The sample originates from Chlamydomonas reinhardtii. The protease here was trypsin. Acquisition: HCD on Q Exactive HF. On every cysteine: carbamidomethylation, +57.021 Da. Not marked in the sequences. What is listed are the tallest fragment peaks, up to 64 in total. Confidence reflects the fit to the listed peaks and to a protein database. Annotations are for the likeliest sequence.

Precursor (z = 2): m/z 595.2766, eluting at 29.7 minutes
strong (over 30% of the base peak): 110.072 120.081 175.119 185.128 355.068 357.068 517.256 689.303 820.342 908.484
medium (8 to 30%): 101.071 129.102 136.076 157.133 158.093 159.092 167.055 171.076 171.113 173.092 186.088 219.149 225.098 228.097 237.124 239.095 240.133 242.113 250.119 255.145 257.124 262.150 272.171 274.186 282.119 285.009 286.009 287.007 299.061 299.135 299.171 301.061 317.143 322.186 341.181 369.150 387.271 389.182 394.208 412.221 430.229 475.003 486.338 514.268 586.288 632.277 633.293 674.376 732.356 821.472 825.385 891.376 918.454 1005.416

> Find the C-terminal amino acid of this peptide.
Arginine, symbol R.

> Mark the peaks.
y1	175.119
y2	272.171
y4	517.256
y5	632.277
y6	689.303
y7	820.342
y8	891.376
y9	1005.416
b2	185.128
b3	299.171
y1-NH3	158.093
y2-NH3	255.145
a2	157.133
int ANA	257.124

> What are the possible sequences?
LANAMGDMNPR [0.99]

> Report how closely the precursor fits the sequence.
Theoretical m/z = 595.2763, thus error = +0.6 ppm.

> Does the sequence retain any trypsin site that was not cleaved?
Missed cleavages: none.

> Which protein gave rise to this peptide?
Kinesin-like protein (FLA8, A7LGV1), residues 677 to 687; the same sequence is also encoded elsewhere (other genes: 1).

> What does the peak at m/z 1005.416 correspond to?
m/z 1005.416, ion y9, the last 9 residues (NAMGDMNPR), charge 1+.